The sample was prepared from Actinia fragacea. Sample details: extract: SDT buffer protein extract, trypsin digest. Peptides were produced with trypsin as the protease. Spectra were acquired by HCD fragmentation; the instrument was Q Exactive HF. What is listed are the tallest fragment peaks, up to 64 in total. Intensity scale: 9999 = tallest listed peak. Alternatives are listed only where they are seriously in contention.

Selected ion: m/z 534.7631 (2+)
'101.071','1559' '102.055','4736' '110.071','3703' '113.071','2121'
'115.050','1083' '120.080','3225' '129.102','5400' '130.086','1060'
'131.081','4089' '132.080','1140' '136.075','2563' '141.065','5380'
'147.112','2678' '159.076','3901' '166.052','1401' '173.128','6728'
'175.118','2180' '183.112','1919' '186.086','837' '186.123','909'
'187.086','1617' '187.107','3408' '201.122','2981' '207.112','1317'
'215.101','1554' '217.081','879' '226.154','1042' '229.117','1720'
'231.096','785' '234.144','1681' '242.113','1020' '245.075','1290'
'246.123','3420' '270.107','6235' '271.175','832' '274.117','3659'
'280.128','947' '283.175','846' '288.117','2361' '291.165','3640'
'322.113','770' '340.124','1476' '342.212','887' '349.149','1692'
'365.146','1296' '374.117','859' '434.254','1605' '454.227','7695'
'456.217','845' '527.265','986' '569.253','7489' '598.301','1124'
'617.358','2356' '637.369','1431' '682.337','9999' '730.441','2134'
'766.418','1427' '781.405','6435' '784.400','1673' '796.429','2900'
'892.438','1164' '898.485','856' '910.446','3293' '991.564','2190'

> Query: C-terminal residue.
Lysine, symbol K.

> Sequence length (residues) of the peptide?
10 residues.

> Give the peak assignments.
102.055 → imm. E
129.102 → y(1)-H2O
130.086 → y(1)-NH3
131.081 → a(2)
136.075 → imm. Y
141.065 → b(2)-H2O
147.112 → y(1)
159.076 → b(2)
201.122 → int(EV-CO)
229.117 → int(EV)
231.096 → int(TE)
234.144 → y(2)
270.107 → b(3)-H2O
288.117 → b(3)
291.165 → y(3)
454.227 → y(4)
569.253 → y(5)
682.337 → y(6)
781.405 → y(7)
892.438 → y(8)-H2O
910.446 → y(8)

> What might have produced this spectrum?
GTEVIDYGSK - firm, 99%

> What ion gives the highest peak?
Ion: y(6). m/z: 682.337. Corresponds to the last 6 residues (IDYGSK), charge 1+.

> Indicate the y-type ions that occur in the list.
y1, y2, y3, y4, y5, y6, y7 and y8.

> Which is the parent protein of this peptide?
Metalloendopeptidase (LOC116301183, A0A6P8IH27, Actinia tenebrosa), residues 206 to 215.